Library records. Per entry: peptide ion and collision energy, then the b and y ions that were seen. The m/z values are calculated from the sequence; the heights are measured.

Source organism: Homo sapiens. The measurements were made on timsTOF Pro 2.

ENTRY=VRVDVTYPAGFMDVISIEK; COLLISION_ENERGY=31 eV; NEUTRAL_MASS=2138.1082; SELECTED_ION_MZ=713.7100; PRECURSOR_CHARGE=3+
mass	rel. int. (%)	annotation
417.229	7	b7^2+
467.749	36	y8^2+
470.272	14	b4
476.271	22	y4
501.274	21	b9^2+
529.785	17	b10^2+
569.341	27	b5
589.356	25	y5
603.319	32	b11^2+
653.839	100	y12^2+
670.388	49	b6
688.424	42	y6
726.353	27	b13^2+
803.451	23	y7
833.452	46	b7
934.491	38	y8
1001.541	19	b9
1058.563	17	b10
1081.560	27	y9
1138.581	46	y10
1205.631	37	b11
1306.671	25	y12

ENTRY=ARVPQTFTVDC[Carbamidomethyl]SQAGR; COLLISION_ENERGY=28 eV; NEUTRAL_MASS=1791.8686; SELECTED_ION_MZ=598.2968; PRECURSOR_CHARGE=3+
mass	rel. int. (%)	annotation
232.140	46	y2
303.178	58	y3
327.190	100	b6^2+
327.214	46	b3
400.724	68	b7^2+
424.267	36	b4
431.236	36	y4
451.248	73	b8^2+
500.782	47	b9^2+
518.268	23	y5
552.325	29	b5
570.759	23	y10^2+
653.373	72	b6
678.299	67	y6
793.326	94	y7
800.441	29	b7
892.394	62	y8
901.489	53	b8
993.442	48	y9
1000.557	16	b9
1115.584	8	b10
1140.510	43	y10

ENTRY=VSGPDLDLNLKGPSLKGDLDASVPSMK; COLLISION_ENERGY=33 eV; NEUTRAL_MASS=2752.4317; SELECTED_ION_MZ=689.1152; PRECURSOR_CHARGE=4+
mass	rel. int. (%)	annotation
462.238	87	y4
561.307	43	y5
624.319	36	y12^2+
648.339	42	y6
680.861	29	y13^2+
719.376	18	y7
724.377	26	y14^2+
772.903	22	y15^2+
801.414	100	y16^2+
834.403	32	y8
865.461	26	y17^2+
911.447	71	b9
922.003	16	y18^2+
947.487	36	y9
960.525	18	b19^2+
1035.567	15	y20^2+
1053.557	41	b21^2+
1062.514	27	y10
1093.080	34	y21^2+
1097.073	20	b22^2+
1119.535	7	y11
1149.622	9	y22^2+
1152.626	14	b11
1207.136	19	y23^2+
1209.647	7	b12
1247.630	8	y12
1306.700	8	b13
1601.820	17	y16

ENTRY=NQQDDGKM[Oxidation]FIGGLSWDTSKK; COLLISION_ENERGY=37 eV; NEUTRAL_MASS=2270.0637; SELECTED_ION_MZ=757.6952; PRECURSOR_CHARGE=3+
mass	rel. int. (%)	annotation
371.167	24	b3
382.701	48	y6^2+
426.217	48	y7^2+
463.287	100	y4
482.759	50	y8^2+
486.194	26	b4
511.269	42	y9^2+
540.724	94	b9^2+
596.322	22	y11^2+
597.266	26	b10^2+
601.221	75	b5
658.243	35	b6
669.856	49	y12^2+
764.394	24	y6
786.338	21	b7
851.426	70	y7
893.446	25	y16^2+
950.959	10	y17^2+
964.510	11	y8
1014.988	24	y18^2+
1021.531	67	y9
1078.553	42	y10
1080.442	58	b9
1191.637	45	y11
1338.705	34	y12

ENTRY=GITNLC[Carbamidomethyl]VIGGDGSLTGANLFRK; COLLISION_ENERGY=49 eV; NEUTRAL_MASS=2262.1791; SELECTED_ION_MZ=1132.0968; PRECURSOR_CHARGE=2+
mass	rel. int. (%)	annotation
272.160	100	b3
499.287	25	b5
563.366	49	y4
677.409	88	y5
748.446	23	y6
758.387	19	b7
805.468	18	y7
871.471	39	b8
906.516	18	y8
1100.541	63	b11
1106.632	19	y10
1163.653	40	y11
1278.680	54	y12
1392.723	49	y14
1458.726	19	b15
1505.807	19	y15
1604.875	42	y16

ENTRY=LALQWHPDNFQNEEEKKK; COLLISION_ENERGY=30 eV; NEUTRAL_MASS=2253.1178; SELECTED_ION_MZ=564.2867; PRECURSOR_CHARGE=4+
mass	rel. int. (%)	annotation
275.208	41	y2
403.303	49	y3
452.740	10	y7^2+
516.770	42	y8^2+
532.345	46	y4
647.325	47	y10^2+
704.839	100	y11^2+
753.365	39	y12^2+
790.430	25	y6
821.895	41	y13^2+
846.462	48	b7
904.473	11	y7
1032.532	10	y8
1075.532	11	b9

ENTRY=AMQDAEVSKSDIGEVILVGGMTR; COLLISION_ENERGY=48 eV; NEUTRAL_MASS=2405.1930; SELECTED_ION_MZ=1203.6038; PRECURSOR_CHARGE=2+
mass	rel. int. (%)	annotation
521.250	100	y5
745.319	27	b7
1162.505	28	b11
1446.762	30	y14
1461.653	46	b14
1560.721	62	b15

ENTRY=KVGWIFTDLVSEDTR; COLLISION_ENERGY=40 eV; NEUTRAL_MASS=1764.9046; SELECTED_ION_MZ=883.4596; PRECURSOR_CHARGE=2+
mass	rel. int. (%)	annotation
276.167	24	y2
471.271	100	b4
520.236	13	y4
584.355	41	b5
607.268	39	y5
731.424	53	b6
819.421	36	y7
832.472	7	b7
934.448	16	y8
947.499	29	b8
1035.495	21	y9
1060.583	21	b9
1159.651	61	b10
1182.564	49	y10
1295.648	7	y11
1481.727	25	y12
1490.753	42	b13
1538.749	29	y13
1637.817	27	y14

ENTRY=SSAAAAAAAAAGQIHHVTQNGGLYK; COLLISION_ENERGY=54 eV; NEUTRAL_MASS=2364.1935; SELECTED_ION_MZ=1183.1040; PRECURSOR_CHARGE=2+
mass	rel. int. (%)	annotation
459.220	45	b6
601.294	61	b8
672.331	49	b9
814.405	57	b11
880.452	63	y8
1112.569	47	b14
1253.639	63	y11
1551.803	100	y14

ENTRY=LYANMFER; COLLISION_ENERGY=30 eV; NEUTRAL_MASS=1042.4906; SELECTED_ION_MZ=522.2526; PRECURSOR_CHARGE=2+
mass	rel. int. (%)	annotation
277.155	8	b2
304.162	36	y2
348.192	11	b3
451.230	37	y3
462.235	42	b4
582.270	50	y4
593.275	33	b5
696.313	98	y5
767.350	100	y6
930.414	94	y7

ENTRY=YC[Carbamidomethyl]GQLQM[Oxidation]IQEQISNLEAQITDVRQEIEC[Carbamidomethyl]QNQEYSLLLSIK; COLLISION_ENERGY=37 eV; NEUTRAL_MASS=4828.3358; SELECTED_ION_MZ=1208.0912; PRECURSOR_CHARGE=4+
mass	rel. int. (%)	annotation
347.229	57	y3
573.397	100	y5
622.265	44	b5
718.393	13	y12^2+
798.409	51	y13^2+
1010.443	32	b8
1283.645	13	y21^2+
1340.187	39	y22^2+
1496.711	29	b25^2+
1504.256	14	y25^2+

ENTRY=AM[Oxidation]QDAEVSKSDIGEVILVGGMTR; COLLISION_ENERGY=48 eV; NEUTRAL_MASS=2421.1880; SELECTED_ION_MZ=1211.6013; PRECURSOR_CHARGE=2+
mass	rel. int. (%)	annotation
462.165	44	b4
521.250	32	y5
533.202	90	b5
620.318	15	y6
761.313	24	b7
1178.499	100	b11
1244.703	34	y12
1446.762	31	y14

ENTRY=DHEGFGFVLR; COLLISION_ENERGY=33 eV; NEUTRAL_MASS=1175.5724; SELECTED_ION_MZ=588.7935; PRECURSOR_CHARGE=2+
mass	rel. int. (%)	annotation
253.093	80	b2
382.136	16	b3
439.157	23	b4
591.361	12	y5
790.315	31	b7
795.451	100	y7
924.494	40	y8